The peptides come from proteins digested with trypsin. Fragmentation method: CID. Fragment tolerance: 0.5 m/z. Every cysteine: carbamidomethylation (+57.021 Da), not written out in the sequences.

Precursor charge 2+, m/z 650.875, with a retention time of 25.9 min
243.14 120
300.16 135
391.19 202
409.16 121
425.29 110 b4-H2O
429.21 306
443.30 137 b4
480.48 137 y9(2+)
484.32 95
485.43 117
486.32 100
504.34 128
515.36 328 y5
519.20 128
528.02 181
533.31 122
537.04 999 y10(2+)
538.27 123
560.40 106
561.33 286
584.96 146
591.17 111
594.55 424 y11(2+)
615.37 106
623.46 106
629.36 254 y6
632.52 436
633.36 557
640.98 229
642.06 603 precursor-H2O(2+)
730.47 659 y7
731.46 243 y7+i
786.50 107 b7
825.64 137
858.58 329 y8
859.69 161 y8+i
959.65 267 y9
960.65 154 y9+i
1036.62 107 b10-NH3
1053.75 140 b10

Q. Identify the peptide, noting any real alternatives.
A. IDLTKTNPGLTK (confidence 99%)

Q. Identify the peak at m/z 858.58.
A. m/z 858.58 is assigned as y8, that is, the last 8 residues (KTNPGLTK), charge 1+.

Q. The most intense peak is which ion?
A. The signal at m/z 537.04 corresponds to y10(2+), namely the last 10 residues (LTKTNPGLTK), charge 2+.

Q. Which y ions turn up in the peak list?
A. y5, y6, y7, y8, y9, y10 and y11.

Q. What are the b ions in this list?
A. b4, b7 and b10.